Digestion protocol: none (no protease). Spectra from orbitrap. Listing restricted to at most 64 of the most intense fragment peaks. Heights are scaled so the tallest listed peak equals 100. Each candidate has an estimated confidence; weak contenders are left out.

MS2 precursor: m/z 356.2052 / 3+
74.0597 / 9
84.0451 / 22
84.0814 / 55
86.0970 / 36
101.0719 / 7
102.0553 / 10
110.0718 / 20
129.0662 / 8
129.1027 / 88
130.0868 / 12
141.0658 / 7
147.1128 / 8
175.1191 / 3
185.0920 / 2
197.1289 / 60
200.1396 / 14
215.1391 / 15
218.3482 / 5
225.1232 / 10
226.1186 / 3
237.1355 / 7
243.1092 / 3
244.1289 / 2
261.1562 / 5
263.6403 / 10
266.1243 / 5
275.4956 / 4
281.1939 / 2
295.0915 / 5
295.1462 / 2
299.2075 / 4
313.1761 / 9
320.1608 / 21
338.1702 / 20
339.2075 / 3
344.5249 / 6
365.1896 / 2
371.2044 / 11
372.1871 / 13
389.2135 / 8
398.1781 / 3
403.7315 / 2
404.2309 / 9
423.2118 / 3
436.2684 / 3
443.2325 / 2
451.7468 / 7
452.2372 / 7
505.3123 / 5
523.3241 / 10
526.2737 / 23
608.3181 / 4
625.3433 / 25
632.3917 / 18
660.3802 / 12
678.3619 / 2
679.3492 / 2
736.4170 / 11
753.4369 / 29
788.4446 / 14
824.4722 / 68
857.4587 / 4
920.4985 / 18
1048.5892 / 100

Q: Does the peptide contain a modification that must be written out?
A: Nope.

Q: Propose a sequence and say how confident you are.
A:
1. ELAKVHQNK, 99%

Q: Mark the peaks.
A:
m/z 74.0597: y1++
m/z 84.0451: Imm-E-H2O
m/z 84.0814: Imm-K-NH3
m/z 86.0970: Imm-L/I
m/z 101.0719: Imm-Q
m/z 102.0553: a1
m/z 110.0718: Imm-H
m/z 129.1027: y1-H2O
m/z 130.0868: y1-NH3
m/z 147.1128: y1
m/z 200.1396: AK internal
m/z 215.1391: a2
m/z 225.1232: b2-H2O
m/z 237.1355: VH internal
m/z 243.1092: QN internal
m/z 244.1289: y2-NH3
m/z 261.1562: y2
m/z 263.6403: y4++
m/z 266.1243: HQ internal
m/z 275.4956: y7+++
m/z 299.2075: AKV internal
m/z 313.1761: y5++
m/z 371.2044: y3-H2O
m/z 372.1871: y3-NH3
m/z 389.2135: y3
m/z 403.7315: b7++
m/z 404.2309: y7-NH3++
m/z 436.2684: AKVH internal
m/z 451.7468: b8-H2O++
m/z 452.2372: b8-NH3++
m/z 523.3241: b5-H2O
m/z 526.2737: y4
m/z 608.3181: y5-NH3
m/z 625.3433: y5
m/z 660.3802: b6-H2O
m/z 736.4170: y6-NH3
m/z 753.4369: y6
m/z 788.4446: b7-H2O
m/z 824.4722: y7
m/z 920.4985: b8